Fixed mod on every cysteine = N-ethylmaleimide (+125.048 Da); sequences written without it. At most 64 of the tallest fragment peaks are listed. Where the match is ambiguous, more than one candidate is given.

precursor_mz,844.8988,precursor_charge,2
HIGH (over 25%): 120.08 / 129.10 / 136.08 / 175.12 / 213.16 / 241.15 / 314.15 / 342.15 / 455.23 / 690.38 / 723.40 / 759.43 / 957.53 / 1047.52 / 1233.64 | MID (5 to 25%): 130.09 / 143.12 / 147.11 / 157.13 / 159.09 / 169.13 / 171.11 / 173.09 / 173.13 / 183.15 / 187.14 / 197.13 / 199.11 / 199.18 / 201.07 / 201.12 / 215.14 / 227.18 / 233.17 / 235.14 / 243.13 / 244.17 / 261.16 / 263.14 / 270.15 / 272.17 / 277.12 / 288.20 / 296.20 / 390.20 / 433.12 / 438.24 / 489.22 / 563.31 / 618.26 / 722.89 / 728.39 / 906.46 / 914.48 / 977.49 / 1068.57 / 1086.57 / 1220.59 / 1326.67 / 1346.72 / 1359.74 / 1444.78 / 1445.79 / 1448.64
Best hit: (+26.02)-TLCDQATDPADFIK, unlikely, 30%
Fragment matches: 120.08 = immonium F | 129.10 = y1-H2O | 130.09 = y1-NH3 | 147.11 = y1 | 213.16 = a2 | 241.15 = b2 | 690.38 = y6 | 906.46 = y8 | 977.49 = y9 | 1220.59 = y11 | 1448.64 = y12

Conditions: organism=Drosophila melanogaster. Sample details: strain: S2R+; material: cells; genotype: control knockdown (lacZ dsRNA). Proteolysis was carried out with trypsin. Instrument used: Q Exactive Plus. Fragmentation used: HCD.